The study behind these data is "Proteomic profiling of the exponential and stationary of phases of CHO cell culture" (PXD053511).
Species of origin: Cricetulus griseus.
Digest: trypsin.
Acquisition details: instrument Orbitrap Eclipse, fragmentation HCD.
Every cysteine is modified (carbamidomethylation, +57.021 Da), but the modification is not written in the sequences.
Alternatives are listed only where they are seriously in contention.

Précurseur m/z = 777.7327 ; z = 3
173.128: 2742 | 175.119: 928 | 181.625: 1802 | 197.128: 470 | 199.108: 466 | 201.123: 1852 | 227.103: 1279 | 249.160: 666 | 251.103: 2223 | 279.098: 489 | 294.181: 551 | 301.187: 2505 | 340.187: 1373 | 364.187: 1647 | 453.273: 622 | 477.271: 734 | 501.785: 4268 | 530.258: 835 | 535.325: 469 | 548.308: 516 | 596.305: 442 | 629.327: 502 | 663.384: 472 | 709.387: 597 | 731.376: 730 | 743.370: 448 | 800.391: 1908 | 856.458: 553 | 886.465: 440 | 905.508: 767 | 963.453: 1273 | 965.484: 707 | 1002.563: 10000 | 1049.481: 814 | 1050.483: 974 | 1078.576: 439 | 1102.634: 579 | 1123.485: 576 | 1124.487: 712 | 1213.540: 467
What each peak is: {"a2": 173.13, "int(VP)": 197.13, "int(PE-CO)": 199.11, "b2": 201.12, "int(PE)": 227.10, "int(SY)": 251.10, "y2": 294.18, "int(PEI)": 340.19, "b3": 364.19, "b4": 477.27, "y8(2+)": 501.79, "y4": 535.33, "b5": 548.31, "int(PEIQQ)": 596.31, "y5": 663.38, "int(PEIQQL)": 709.39, "y7": 905.51, "y8": 1002.56, "b10-H2O": 1049.48, "b10-H2O iso1": 1050.48}
Assignment: SIYIATDSESYVPEIQQLFK, probability 0.90
Calculated mass: 2330.1682 Da | Explained intensity: 66% | Bonds covered: 9 of 19 | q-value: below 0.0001 | Protein match: GDP-fucose protein O-fucosyltransferase 1 (POFUT1, P83337) | Taxon: Cricetulus griseus | Precursor neutral mass: 2330.176 Da | Order not fixed by the main ion series: S1-I2, T6-V12, E14-I15, Q17-L18, F19-K20
Likely co-fragmented peptide: DYPLELFMAQCYGNVNDPGK [z=3] - b2 279.10, y3 301.19, y5 530.26, y6 629.33, y7 743.37, y8 800.39, y9 963.45, y10 1123.49